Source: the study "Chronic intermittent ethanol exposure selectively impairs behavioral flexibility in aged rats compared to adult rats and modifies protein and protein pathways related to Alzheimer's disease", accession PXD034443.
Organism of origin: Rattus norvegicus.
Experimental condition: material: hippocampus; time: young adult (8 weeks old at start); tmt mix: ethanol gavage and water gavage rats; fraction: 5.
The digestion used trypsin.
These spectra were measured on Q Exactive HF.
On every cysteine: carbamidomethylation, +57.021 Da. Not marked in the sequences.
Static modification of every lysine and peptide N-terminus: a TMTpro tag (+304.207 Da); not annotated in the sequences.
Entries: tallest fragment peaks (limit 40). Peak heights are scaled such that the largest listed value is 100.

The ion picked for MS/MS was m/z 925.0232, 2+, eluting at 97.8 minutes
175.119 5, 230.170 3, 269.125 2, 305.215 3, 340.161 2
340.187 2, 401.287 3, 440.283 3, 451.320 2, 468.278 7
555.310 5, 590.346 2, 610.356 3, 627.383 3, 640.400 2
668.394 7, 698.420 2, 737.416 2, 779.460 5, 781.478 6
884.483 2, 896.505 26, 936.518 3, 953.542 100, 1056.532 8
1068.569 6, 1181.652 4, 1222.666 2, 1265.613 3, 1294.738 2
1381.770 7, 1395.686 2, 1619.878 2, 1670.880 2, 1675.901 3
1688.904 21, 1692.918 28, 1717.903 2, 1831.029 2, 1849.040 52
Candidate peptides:
1. YSLIDPASAPELLR, 99%
Mods: only the fixed ones
Monoisotopic mass: 1848.0318 Da
Precursor error: +0.1 ppm
Explained intensity: 73%
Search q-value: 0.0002
From protein: CAP-Gly domain-containing linker protein 2 (Clip2, O55156)
Location: 972-985
Taxon: Rattus norvegicus
Explained peaks:
y1	175.119
cleaved tag	305.215
PEL internal	340.187
y3	401.287
a1	440.283
b1	468.278
b2	555.310
y5-NH3	610.356
y5	627.383
a3	640.400
b3	668.394
y6	698.420
b4	781.478
b5	896.505
y9-NH3	936.518
y9	953.542
y10	1068.569
y11	1181.652
b9	1222.666
y12	1294.738
y13	1381.770
prec	1849.040